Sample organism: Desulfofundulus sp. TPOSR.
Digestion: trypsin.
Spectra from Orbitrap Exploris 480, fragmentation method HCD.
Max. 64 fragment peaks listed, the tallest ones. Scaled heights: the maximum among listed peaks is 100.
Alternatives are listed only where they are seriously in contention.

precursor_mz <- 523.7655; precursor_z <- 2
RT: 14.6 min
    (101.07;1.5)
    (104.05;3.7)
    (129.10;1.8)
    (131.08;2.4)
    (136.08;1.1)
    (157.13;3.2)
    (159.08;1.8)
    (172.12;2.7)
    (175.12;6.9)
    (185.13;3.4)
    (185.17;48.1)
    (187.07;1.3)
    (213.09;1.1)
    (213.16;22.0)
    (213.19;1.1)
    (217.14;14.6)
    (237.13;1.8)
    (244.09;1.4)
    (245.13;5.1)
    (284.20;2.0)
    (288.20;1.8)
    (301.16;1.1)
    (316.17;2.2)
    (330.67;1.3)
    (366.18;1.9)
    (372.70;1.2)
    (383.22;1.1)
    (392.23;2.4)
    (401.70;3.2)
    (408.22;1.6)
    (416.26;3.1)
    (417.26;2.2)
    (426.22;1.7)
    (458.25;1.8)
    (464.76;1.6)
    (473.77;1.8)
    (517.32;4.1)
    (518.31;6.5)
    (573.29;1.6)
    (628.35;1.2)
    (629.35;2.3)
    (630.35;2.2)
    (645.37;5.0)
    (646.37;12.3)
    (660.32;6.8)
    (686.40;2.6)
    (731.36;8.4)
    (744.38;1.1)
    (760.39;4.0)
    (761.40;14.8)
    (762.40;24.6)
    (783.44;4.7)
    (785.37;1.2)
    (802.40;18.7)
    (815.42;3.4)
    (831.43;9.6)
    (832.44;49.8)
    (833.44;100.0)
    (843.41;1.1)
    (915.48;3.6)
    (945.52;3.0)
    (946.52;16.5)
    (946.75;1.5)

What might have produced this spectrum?
1. MLAASFHNR 99%

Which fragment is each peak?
{"imm. M": 104.05, "y1": 175.12, "a2": 217.14, "b2": 245.13, "b3": 316.17, "y5^2": 330.67, "y6^2": 366.18, "y7^2": 401.70, "y3": 426.22, "y8^2": 458.25, "y4": 573.29, "y5": 660.32, "y6": 731.36, "y7-NH3": 785.37, "y7": 802.40, "y8": 915.48}
Probably co-isolated: VLADQTQIR (2+), giving b2 213.16, b3 284.20, y2 288.20, y3 416.26, y5 645.37, y6 760.39, y7 831.43